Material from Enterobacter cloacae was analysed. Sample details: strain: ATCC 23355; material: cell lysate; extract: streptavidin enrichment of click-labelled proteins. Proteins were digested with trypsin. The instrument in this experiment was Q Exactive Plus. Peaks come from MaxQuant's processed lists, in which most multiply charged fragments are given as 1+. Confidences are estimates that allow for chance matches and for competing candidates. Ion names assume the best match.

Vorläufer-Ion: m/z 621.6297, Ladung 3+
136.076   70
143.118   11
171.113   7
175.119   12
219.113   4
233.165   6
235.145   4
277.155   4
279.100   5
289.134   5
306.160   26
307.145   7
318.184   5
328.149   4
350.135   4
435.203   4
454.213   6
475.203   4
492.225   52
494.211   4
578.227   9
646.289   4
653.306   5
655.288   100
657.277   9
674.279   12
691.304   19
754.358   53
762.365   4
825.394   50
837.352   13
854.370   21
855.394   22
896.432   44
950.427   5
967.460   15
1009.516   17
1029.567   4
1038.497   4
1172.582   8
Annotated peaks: 175.119 y1 +R | 306.160 y2 +M | 435.203 y3 +E | 492.225 y4 +G | 655.288 y5 +Y | 328.149 y5++ | 754.358 y6 +V | 825.394 y7 +A | 896.432 y8 +A | 1009.516 y9 +L | 1172.582 y10 +Y | 279.100 b2 +YD | 350.135 b3 +A | 578.227 b5 +NN | 691.304 b6 +I | 854.370 b7 +Y | 967.460 b8 +L | 1038.497 b9 +A | 289.134 y2-NH3 | 475.203 y4-NH3 | 674.279 b6-NH3 | 950.427 b8-NH3 | 143.118 int AV-CO | 171.113 int AV | 277.155 int IY | 136.076 Y immonium
Proposed peptide: YDANNIYLAAVYGEMR (confidence 99%)
Molecular formula: C83H123N21O26S
Error: +0.2 ppm
Intensity explained: 85%
Cleavages seen: 13 of 15
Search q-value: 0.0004
Neutral mass: 1861.867 Da
Order taken from the database: Y1-D2